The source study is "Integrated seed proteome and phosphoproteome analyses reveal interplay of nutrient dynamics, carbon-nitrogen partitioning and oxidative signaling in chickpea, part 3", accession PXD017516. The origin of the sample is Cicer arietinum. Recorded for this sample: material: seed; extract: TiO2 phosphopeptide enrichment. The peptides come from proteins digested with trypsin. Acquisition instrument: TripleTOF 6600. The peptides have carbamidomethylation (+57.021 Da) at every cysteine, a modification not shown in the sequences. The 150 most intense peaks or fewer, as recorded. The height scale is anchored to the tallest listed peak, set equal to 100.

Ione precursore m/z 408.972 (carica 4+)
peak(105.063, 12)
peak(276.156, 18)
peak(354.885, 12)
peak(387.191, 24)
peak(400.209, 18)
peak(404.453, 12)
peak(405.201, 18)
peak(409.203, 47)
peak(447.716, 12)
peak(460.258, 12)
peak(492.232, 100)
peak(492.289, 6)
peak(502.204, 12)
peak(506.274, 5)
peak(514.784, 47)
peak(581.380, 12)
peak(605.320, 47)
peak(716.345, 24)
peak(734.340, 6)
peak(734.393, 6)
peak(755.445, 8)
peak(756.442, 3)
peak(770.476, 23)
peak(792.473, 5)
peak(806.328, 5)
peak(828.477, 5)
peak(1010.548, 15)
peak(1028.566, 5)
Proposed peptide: KKLDLTAEELSEEK
Estimated confidence: 90%
Not ruled out: n/a
Matched intensity: 63%
Bond coverage: 5 of 13
Protein: Malate dehydrogenase (LOC101498271, Q9FT00)
Order taken from the database: K1-A7, E13-K14
Assignments:
mz,ion
492.232,y4
514.784,b9(2+)
605.320,y5
387.191,y3-18
716.345,y6-18
770.476,b7
276.156,y2
405.201,y3
1010.548,b9-18
1028.566,b9
506.274,b9-17(2+)